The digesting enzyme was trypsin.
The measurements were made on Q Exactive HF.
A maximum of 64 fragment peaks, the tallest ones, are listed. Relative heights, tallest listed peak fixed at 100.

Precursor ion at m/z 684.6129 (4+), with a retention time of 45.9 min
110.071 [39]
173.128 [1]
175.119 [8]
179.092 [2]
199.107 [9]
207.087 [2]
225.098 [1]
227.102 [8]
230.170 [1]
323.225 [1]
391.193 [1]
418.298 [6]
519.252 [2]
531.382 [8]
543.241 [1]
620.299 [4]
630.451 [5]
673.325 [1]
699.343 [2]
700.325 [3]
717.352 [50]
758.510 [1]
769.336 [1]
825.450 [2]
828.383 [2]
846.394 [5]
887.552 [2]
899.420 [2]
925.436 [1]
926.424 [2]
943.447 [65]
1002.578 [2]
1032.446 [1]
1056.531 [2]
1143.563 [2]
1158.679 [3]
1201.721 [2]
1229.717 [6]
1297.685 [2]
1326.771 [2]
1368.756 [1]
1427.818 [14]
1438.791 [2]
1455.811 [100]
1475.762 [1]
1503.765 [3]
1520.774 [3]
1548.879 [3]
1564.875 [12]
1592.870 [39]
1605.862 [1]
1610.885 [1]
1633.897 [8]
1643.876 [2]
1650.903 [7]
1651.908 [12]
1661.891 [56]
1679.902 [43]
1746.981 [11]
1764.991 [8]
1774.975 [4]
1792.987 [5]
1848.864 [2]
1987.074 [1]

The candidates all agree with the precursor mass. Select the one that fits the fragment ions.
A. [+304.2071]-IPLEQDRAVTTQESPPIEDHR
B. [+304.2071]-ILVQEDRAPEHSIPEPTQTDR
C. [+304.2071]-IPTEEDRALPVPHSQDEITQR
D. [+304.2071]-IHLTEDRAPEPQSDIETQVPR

It's B: [+304.2071]-ILVQEDRAPEHSIPEPTQTDR.

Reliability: very high, 99%
Ions assigned: 110.071 = Imm-H, 175.119 = y1, 199.107 = int PT, 207.087 = int HS-H2O, 225.098 = int HS, 227.102 = int PE, 391.193 = y3, 418.298 = b1, 519.252 = y4, 531.382 = b2, 543.241 = int PTQTD, 620.299 = y5, 630.451 = b3, 699.343 = y6-H2O, 700.325 = y6-NH3, 717.352 = y6, 758.510 = b4, 828.383 = y7-H2O, 846.394 = y7, 887.552 = b5, 925.436 = y8-H2O, 926.424 = y8-NH3, 943.447 = y8, 1002.578 = b6, 1056.531 = y9, 1143.563 = y10, 1158.679 = b7, 1201.721 = a8, 1229.717 = b8, 1326.771 = b9, 1427.818 = a10, 1438.791 = b10-NH3, 1455.811 = b10, 1564.875 = a11, 1592.870 = b11, 1651.908 = a12, 1661.891 = b12-H2O, 1679.902 = b12, 1764.991 = a13, 1774.975 = b13-H2O, 1792.987 = b13